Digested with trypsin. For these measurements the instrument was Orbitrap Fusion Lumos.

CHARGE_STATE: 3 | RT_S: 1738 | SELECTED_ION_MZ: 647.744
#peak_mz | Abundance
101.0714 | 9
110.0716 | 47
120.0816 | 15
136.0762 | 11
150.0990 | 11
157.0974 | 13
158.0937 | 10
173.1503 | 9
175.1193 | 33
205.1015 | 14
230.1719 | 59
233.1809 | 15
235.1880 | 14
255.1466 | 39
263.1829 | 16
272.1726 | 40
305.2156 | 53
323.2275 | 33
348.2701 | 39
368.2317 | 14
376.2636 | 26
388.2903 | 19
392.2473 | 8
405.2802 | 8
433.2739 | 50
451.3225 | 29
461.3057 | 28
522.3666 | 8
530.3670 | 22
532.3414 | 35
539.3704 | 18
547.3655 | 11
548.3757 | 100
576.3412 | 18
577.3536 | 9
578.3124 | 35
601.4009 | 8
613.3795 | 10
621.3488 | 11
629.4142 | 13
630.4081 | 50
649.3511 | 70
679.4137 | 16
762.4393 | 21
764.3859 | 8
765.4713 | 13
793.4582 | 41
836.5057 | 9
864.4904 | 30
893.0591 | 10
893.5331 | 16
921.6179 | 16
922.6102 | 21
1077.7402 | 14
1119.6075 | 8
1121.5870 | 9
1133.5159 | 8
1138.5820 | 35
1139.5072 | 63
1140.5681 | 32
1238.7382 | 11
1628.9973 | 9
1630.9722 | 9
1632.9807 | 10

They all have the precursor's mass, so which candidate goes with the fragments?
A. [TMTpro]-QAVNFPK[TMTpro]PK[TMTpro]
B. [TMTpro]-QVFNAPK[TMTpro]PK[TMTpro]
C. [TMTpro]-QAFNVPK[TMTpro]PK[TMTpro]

Answer: B
Matched b and y ions by option: 6 for A, 9 for B and 6 for C.

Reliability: secure
Explained peaks:
mz,ion
101.0714,imm. Q
120.0816,imm. F
305.2156,tag ion
405.2802,a1
433.2739,b1
451.3225,y1
530.3670,y2-H2O
532.3414,b2
539.3704,y4^2
548.3757,y2
601.4009,int(APK[TMTpro])
679.4137,b3
793.4582,b4
864.4904,b5
1077.7402,y4